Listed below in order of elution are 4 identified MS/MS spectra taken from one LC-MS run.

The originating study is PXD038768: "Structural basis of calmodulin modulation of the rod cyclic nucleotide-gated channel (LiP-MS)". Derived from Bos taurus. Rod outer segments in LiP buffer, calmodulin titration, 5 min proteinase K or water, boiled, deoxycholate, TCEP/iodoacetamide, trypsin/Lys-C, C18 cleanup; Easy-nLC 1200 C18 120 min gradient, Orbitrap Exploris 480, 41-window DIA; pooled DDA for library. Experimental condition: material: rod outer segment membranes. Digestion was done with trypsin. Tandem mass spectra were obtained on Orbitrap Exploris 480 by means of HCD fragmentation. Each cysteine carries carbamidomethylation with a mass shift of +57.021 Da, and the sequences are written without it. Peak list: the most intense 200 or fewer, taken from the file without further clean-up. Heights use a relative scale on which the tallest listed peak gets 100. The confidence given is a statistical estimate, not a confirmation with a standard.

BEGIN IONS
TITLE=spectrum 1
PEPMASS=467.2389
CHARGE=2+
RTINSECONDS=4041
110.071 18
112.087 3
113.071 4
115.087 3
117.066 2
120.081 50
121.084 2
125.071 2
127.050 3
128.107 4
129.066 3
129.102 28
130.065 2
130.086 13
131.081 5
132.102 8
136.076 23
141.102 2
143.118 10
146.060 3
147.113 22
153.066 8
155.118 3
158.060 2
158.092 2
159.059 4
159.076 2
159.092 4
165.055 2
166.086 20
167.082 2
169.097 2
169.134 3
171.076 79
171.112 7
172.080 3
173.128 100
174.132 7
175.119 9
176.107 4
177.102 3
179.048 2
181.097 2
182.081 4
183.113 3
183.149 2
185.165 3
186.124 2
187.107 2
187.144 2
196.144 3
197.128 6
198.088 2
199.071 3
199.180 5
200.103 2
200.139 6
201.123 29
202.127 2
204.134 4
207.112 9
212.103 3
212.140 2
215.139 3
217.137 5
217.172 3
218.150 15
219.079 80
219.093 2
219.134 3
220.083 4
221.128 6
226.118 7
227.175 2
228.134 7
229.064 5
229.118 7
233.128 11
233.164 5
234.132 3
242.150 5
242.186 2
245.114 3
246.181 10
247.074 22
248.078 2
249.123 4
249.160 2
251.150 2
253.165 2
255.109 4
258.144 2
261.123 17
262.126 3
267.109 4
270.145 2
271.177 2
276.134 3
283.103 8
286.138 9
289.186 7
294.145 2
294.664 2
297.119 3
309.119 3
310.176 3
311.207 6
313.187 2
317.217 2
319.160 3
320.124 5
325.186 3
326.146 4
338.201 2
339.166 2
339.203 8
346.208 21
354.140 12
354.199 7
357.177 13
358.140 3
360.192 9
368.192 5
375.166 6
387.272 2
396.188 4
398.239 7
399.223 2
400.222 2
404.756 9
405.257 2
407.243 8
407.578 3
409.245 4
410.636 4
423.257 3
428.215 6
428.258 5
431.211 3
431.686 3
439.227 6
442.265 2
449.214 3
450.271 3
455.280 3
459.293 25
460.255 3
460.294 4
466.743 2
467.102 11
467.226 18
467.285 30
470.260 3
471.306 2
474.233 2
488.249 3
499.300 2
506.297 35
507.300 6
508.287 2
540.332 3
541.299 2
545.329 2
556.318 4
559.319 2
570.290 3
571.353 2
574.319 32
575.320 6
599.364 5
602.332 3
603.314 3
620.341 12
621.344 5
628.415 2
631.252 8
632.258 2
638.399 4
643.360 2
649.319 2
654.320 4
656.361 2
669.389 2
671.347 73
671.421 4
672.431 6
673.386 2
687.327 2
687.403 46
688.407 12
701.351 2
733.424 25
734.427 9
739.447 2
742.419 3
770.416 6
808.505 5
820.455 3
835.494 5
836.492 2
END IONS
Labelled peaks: y1 +K = 147.11, y2 +A = 218.15, y3 +A = 289.19, y4 +G = 346.21, y5 +L = 459.29, y6 +D = 574.32, y7 +L = 687.40, b2 +DM = 247.07, y1-H2O = 129.10, y1-NH3 = 130.09, y2-H2O = 200.14, y2-NH3 = 201.12, y3-H2O = 271.18, y5-NH3 = 442.27, y7-H2O = 669.39, b2-H2O = 229.06, a2 = 219.08, int. GAA = 200.10, int. LGA = 242.15, int. DLG = 286.14, int. LGAA = 313.19, int. DLGA = 357.18, int. LDLG = 399.22, y2-NH3 M+1 = 202.13, a2 M+1 = 220.08, b2 M+1 = 248.08, y5 M+1 = 460.29, y6 M+1 = 575.32, y7 M+1 = 688.41
First choice: DMLDLGAAK
Posterior probability: 99%
Error: -0.5 ppm | Bond coverage: 7 of 8 | Source protein: ATP synthase F(1) complex subunit delta, mitochondrial (ATP5F1D, P05630) | Residues the ladder does not order: D1-M2

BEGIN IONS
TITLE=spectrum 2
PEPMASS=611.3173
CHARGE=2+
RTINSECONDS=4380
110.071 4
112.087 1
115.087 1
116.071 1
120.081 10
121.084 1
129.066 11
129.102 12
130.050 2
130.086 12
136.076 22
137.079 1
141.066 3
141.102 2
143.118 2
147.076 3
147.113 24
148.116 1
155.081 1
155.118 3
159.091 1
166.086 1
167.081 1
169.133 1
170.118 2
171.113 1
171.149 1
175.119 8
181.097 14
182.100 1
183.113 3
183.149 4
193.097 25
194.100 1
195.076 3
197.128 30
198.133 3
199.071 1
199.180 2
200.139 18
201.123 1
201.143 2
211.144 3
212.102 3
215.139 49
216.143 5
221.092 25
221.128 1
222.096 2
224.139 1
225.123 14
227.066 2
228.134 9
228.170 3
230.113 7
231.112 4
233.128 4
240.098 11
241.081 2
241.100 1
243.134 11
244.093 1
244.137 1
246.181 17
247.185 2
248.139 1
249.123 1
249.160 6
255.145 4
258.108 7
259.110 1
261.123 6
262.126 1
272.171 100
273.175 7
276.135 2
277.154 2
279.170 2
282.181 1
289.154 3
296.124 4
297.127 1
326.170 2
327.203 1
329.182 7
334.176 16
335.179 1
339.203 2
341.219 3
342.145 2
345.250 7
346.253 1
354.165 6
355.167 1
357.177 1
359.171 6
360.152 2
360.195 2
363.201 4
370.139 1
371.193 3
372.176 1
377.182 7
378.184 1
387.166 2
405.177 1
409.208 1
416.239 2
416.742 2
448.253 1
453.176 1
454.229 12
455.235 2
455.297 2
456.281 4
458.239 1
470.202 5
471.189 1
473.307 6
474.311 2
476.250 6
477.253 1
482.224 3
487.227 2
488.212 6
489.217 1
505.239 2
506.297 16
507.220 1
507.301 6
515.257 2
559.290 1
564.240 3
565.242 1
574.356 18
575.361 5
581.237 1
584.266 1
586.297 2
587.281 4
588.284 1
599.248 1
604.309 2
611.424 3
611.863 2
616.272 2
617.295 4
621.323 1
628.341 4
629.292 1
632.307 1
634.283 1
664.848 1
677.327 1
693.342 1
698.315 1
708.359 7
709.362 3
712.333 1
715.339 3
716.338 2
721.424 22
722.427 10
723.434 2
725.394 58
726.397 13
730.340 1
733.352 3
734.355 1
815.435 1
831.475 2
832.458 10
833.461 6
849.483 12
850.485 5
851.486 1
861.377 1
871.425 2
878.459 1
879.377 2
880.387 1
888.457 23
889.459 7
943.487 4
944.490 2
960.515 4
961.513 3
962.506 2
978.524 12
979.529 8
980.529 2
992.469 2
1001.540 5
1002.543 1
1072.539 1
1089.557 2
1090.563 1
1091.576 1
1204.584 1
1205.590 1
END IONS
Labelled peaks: y1 +R = 175.12, y2 +P = 272.17, y4 +QD = 515.26, y5 +L = 628.34, y6 +P = 725.39, y6 2+ = 363.20, y7 +Y = 888.46, y8 +I = 1001.54, b2 +GY = 221.09, b3 +I = 334.18, y2-NH3 = 255.15, y7-NH3 = 871.43, a2 = 193.10, int. PLQ = 339.20, int. LQD = 357.18, int. PLQD = 454.23, immonium R-NH3 = 112.09, immonium Y = 136.08, immonium Y M+1 = 137.08, a2 M+1 = 194.10, b2 M+1 = 222.10, y2 M+1 = 273.18, b3 M+1 = 335.18, int. PLQD M+1 = 455.24, y6 M+1 = 726.40, y7 M+1 = 889.46, y8 M+1 = 1002.54
First choice: GYIYPLQDPR
Posterior probability: 99%
Error: +0.9 ppm | Bond coverage: 7 of 9 | Source protein: Regulator of G-protein signaling 9 (RGS9, O46469) | Residues the ladder does not order: G1-Y2, Q7-D8

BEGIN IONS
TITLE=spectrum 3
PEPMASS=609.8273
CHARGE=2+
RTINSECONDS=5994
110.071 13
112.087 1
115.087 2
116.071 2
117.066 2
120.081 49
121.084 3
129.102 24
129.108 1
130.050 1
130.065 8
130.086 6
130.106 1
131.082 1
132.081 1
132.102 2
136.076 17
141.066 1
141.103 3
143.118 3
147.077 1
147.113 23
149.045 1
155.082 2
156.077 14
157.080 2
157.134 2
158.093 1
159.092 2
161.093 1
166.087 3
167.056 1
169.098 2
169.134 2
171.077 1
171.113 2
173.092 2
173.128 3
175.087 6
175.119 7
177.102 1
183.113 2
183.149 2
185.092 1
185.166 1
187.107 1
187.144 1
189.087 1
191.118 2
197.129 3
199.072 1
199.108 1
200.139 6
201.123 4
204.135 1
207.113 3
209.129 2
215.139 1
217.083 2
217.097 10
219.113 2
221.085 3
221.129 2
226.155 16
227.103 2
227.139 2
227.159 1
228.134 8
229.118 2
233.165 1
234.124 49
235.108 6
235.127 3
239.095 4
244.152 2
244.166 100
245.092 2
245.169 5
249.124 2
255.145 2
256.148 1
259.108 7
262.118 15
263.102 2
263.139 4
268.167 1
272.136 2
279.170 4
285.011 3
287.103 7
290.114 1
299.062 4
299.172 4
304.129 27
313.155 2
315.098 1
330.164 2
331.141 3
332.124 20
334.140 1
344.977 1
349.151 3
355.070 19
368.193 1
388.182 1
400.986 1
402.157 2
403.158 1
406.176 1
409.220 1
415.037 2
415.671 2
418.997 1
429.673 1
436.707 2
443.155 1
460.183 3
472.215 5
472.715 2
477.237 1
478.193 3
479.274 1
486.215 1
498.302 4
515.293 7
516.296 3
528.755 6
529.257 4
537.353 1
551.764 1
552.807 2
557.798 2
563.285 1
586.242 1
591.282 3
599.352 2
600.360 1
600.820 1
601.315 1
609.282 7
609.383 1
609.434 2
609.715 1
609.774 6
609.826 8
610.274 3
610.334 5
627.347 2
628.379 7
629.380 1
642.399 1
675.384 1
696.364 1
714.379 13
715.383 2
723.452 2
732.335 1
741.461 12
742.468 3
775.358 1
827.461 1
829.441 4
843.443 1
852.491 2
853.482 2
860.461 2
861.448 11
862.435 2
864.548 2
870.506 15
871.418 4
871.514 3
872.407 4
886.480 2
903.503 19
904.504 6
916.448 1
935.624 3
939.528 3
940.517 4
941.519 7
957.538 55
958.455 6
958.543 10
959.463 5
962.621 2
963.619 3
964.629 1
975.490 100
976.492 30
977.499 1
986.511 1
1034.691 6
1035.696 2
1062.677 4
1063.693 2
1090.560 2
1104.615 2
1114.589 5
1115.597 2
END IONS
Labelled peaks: y1 +K = 147.11, y2 +P = 244.17, y4 +RD = 515.29, y5 +I = 628.38, y6 +L = 741.46, y7 +E = 870.51, y8 +S = 957.54, y8 2+ = 479.27, y9 2+ +F = 552.81, b2 +NF = 262.12, b3 +S = 349.15, b4 +E = 478.19, b5 +L = 591.28, b7 +IR = 860.46, b8 +D = 975.49, y1-H2O = 129.10, y1-NH3 = 130.09, y2-H2O = 226.16, y2-NH3 = 227.14, y6-H2O = 723.45, y7-H2O = 852.49, y7-NH3 = 853.48, y8-H2O = 939.53, y8-NH3 = 940.52, b2-NH3 = 245.09, b3-H2O = 331.14, b3-NH3 = 332.12, b4-H2O = 460.18, b7-NH3 = 843.44, b8-NH3 = 958.46, a2 = 234.12, a5 = 563.29, precursor-H2O 2+ = 600.82, precursor-NH3 2+ = 601.32, precursor 2+ = 609.83, int. SE-CO = 189.09, int. SE-H2O = 199.07, int. FS-CO = 207.11, int. SE = 217.08, int. FS-H2O = 217.10, int. FS = 235.11, int. RD = 272.14, int. SEL = 330.16, int. FSEL = 477.24, int. LIRD = 498.30, immonium R-NH3 = 112.09, immonium F = 120.08, immonium F M+1 = 121.08, y2-H2O M+1 = 227.16, a2 M+1 = 235.13, y2 M+1 = 245.17, y4 M+1 = 516.30, y5 M+1 = 629.38, y6 M+1 = 742.47, y7 M+1 = 871.51, y8 M+1 = 958.54, b8-NH3 M+1 = 959.46, b8 M+1 = 976.49, b8 M+2 = 977.50
First choice: NFSELIRDPK
Posterior probability: 99%
Error: -0.3 ppm | Bond coverage: 9 of 9 | Source protein: Regulator of G-protein signaling 9 (RGS9, O46469) | Residues the ladder does not order: none

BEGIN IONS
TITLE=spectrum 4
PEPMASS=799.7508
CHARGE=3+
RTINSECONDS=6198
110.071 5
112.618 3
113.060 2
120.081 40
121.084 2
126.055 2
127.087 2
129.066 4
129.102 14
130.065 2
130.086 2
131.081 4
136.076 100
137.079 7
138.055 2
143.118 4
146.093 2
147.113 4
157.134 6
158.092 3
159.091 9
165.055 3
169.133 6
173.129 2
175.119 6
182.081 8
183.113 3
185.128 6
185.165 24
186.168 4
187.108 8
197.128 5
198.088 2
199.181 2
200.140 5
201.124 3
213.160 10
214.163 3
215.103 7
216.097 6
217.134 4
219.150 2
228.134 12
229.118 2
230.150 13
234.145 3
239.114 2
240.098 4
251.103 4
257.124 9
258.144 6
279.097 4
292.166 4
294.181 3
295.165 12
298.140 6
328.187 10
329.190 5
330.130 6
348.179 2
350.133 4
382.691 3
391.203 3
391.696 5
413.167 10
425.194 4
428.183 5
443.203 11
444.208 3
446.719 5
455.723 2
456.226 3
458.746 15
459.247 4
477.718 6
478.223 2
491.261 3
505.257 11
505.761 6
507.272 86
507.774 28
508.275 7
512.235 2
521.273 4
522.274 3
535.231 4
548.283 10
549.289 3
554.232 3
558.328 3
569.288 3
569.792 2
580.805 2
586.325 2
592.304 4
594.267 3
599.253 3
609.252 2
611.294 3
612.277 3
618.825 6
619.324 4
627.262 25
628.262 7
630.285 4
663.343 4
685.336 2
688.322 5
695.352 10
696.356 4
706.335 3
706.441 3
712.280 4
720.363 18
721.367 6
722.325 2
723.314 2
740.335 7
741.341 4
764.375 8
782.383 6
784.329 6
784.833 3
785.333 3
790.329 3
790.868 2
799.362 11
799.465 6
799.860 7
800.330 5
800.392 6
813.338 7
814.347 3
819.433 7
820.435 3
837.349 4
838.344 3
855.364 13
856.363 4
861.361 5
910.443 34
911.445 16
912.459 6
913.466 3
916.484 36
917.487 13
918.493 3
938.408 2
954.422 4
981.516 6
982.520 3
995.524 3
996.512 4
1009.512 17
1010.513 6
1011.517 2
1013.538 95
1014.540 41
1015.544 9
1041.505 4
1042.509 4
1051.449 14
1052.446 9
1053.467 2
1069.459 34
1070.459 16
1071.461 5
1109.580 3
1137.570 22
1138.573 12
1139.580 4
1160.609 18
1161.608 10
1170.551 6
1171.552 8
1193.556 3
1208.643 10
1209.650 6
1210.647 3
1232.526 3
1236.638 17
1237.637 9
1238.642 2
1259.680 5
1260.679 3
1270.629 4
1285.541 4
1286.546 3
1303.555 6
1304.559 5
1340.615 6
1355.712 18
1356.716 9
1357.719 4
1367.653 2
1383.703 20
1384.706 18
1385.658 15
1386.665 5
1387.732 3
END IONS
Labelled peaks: y1 +R = 175.12, y6 = 592.30, y7 +A = 663.34, y8 +G = 720.36, y9 +V = 819.43, y10 +P = 916.48, y10 2+ = 458.75, y11 +P = 1013.54, y11 2+ = 507.27, y12 +F = 1160.61, y12 2+ = 580.81, y13 +V = 1259.68, y14 +Q = 1387.73, b4 = 548.28, b5 +F = 695.35, b5 2+ = 348.18, b6 +S = 782.38, b6 2+ = 391.70, b7 +Q = 910.44, b7 2+ = 455.72, b8 +V = 1009.51, b8 2+ = 505.26, b9 +Q = 1137.57, b9 2+ = 569.29, b10 +V = 1236.64, b10 2+ = 618.83, b11 +F = 1383.70, y1-NH3 = 158.09, y11-H2O = 995.52, y11-NH3 = 996.51, b6-H2O = 764.38, b6-H2O 2+ = 382.69, b7-H2O 2+ = 446.72, a8 = 981.52, a9 = 1109.58, a10 = 1208.64, a11 = 1355.71, int. GA = 129.07, int. PV-CO = 169.13, int. PV = 197.13, int. SQ-H2O = 198.09, int. QV-CO = 200.14, int. DL-CO = 201.12, int. SQ = 216.10, int. QV = 228.13, int. DL = 229.12, int. PPV = 294.18, immonium F = 120.08, immonium Y = 136.08, immonium F M+1 = 121.08, immonium Y M+1 = 137.08, b7 2+ M+1 = 456.23, y10 2+ M+1 = 459.25, b8 2+ M+1 = 505.76, y11 2+ M+1 = 507.77, y11 2+ M+2 = 508.28, b4 M+1 = 549.29, b9 2+ M+1 = 569.79, b10 2+ M+1 = 619.32, b5 M+1 = 696.36, y8 M+1 = 721.37, y9 M+1 = 820.44, b7 M+1 = 911.45, y10 M+1 = 917.49, y10 M+2 = 918.49, a8 M+1 = 982.52, b8 M+1 = 1010.51, b8 M+2 = 1011.52, y11 M+1 = 1014.54, y11 M+2 = 1015.54, b9 M+1 = 1138.57, b9 M+2 = 1139.58, y12 M+1 = 1161.61, a10 M+1 = 1209.65, a10 M+2 = 1210.65, b10 M+1 = 1237.64, b10 M+2 = 1238.64, y13 M+1 = 1260.68, a11 M+1 = 1356.72, a11 M+2 = 1357.72, b11 M+1 = 1384.71
First choice: RDLYFSQVQVFPPVGASGATTR as its M+1 isotope
Posterior probability: 99%
Bond coverage: 14 of 21 | Source protein: S-arrestin (SAG, P08168) | Residues the ladder does not order: R1-Y4, S17-T21